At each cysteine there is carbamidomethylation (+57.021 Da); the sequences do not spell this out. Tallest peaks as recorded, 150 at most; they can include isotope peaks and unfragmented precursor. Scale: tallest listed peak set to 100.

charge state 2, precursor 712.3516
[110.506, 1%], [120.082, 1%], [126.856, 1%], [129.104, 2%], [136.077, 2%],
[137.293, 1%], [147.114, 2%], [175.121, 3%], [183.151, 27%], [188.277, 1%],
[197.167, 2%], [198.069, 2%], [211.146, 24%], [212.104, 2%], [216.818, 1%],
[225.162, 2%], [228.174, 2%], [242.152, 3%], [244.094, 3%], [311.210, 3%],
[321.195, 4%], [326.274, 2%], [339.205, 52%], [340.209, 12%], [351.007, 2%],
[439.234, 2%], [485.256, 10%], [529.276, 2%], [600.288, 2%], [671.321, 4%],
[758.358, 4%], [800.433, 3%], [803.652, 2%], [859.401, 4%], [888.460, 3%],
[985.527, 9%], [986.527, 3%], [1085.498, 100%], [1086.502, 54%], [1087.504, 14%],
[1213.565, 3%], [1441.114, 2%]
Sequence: PLQPETSADFYR
Estimated probability: 0.99
Modified residues: none
Chemical formula: C64H94N16O21
Calculated monoisotopic mass: 1422.6779 Da
Precursor error: +7.5 ppm
Bond coverage: 8 of 11
Organism: Homo sapiens
Order taken from the database: P1-L2, P4-E5, F10-Y11
Interpreted peaks: 1085.498: y9+; 1086.502: y9+ isotope; 339.205: b3+; 183.151: a2+; 211.146: b2+; 1087.504: y9+ 2nd isotope; 340.209: b3+ isotope; 485.256: y3+; 321.195: b3-H2O+; 859.401: y7+; 671.321: y5+; 758.358: y6+; 311.210: a3+; 1213.565: y10+; 242.152: internal-LQ; 175.121: y1+; 600.288: y4+; 136.077: Imm-Y; 120.082: Imm-F

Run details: Sample: Homo sapiens. Fragmentation type: HCD.